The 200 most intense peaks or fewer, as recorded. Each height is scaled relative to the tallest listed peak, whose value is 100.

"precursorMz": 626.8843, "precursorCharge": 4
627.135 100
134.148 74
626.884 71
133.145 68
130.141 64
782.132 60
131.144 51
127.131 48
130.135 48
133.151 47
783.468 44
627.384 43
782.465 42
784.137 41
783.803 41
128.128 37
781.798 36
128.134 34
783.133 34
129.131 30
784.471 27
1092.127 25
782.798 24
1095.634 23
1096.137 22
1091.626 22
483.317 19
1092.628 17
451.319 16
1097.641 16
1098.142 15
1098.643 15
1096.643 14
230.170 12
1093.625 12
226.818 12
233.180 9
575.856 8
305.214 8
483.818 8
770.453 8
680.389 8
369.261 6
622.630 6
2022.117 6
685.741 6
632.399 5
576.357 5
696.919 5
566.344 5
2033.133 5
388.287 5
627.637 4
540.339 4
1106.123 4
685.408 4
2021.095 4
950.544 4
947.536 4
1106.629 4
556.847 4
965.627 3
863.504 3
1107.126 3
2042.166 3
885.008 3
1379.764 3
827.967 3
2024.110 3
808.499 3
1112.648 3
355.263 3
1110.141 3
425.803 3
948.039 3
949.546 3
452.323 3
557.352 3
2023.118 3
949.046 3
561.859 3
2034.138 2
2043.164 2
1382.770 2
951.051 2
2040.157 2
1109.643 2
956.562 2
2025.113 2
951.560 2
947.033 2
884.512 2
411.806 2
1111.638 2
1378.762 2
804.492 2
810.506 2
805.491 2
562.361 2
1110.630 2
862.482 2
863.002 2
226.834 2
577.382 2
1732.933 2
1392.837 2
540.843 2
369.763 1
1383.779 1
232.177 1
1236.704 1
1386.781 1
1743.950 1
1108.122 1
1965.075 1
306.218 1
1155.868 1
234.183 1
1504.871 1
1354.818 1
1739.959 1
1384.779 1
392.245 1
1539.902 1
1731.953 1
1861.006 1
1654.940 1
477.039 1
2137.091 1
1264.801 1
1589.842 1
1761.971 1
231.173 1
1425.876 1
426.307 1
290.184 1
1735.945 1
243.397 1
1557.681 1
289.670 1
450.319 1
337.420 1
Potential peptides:
#1 [TMTpro]-K[TMTpro]IDNALEK[TMTpro]NDK[TMTpro] [almost certain, 99%]
Calculated mass: 2503.5116 Da; Error: -1.4 ppm; Matched intensity: 55%; Bonds covered: 10 of 10; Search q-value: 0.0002; Measured neutral mass: 2503.508 Da; Stretches of unproven order: none
Explained peaks: 127.131 [tag reporter], 128.128 [tag reporter], 128.134 [tag reporter], 129.131 [tag reporter], 130.135 [tag reporter], 130.141 [tag reporter], 131.144 [tag reporter], 133.145 [tag reporter], 133.151 [tag reporter], 134.148 [tag reporter], 305.214 [tag ion], 306.218 [tag ion 13C], 369.261 [b1²⁺], 369.763 [b1²⁺ 13C], 425.803 [b2²⁺], 426.307 [b2²⁺ 13C], 451.319 [y1], 452.323 [y1 13C], 483.317 [b3²⁺], 483.818 [b3²⁺ 13C], 540.339 [b4²⁺], 540.843 [b4²⁺ 13C], 556.847 [y4²⁺], 557.352 [y4²⁺ 13C], 566.344 [y2], 575.856 [b5²⁺], 576.357 [b5²⁺ 13C], 622.630 [precursor-NH3⁴⁺], 626.884 [precursor⁴⁺], 627.135 [precursor⁴⁺ 13C], 627.384 [precursor⁴⁺ 13C2], 627.637 [precursor⁴⁺ 13C3], 632.399 [b6²⁺], 680.389 [y3], 685.408 [b10³⁺], 685.741 [b10³⁺ 13C], 696.919 [b7²⁺], 770.453 [y8²⁺], 827.967 [y9²⁺], 884.512 [y10²⁺], 885.008 [y10²⁺ 13C], 965.627 [b3], 1354.818 [y6], 1392.837 [b7], 1539.902 [y8], 1654.940 [y9]

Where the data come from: The sample was sourced from Bdellovibrio bacteriovorus HD100. Proteins were digested with trypsin. Run on Orbitrap Fusion Lumos.